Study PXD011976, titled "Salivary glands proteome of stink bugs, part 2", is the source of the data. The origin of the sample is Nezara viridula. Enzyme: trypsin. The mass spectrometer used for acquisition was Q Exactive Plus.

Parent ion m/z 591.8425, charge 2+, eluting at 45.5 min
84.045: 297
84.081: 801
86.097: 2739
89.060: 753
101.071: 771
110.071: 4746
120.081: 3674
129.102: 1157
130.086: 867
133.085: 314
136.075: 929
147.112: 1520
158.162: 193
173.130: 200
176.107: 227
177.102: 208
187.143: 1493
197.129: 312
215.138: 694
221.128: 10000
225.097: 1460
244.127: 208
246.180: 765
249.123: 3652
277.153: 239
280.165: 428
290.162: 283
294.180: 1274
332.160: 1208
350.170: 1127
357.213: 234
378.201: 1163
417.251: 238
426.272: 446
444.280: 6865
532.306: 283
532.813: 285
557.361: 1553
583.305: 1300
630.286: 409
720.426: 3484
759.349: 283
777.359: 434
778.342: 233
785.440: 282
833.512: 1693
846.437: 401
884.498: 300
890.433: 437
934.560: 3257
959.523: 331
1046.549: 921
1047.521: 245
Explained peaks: a2 = 221.128, y4 = 444.280, immonium F = 120.081, b2 = 249.123, y6 = 720.426, y8 = 934.560, immonium L/I = 86.097, y7 = 833.512, y5 = 557.361, y1 = 147.112, internal TL-CO = 187.143, b3-H2O = 332.160, internal TLY = 378.201, y1-H2O = 129.102, b3 = 350.170, immonium Y = 136.075, y1-NH3 = 130.086, immonium K-NH3 = 84.081, y2 = 246.180, internal TL = 215.138, y4-H2O = 426.272, internal TL-H2O = 197.129, y9-H2O++ M+1 = 532.813, y9-H2O++ = 532.306, internal LY = 277.153
Call: TFTLYIPTVK (confidence 99%)
Mods: none
Theoretical neutral mass: 1181.6696 Da
Explained intensity: 74%
Protein: NEDD8-activating enzyme E1 catalytic subunit (NEZAVI_LOCUS11858, A0A9P0HIL1)
Residues: 390-399
Protein's organism: Nezara viridula
Order taken from the database: T1-F2, P7-T8
Apparently also in the isolation window: HSIYEFLFK, 2+, precursor 592.31. Ions: b2 = 225.097, y2 = 294.180, b5 = 630.286, b6 = 777.359, y6 = 846.437, b7 = 890.433, y7 = 959.523, y8 = 1046.549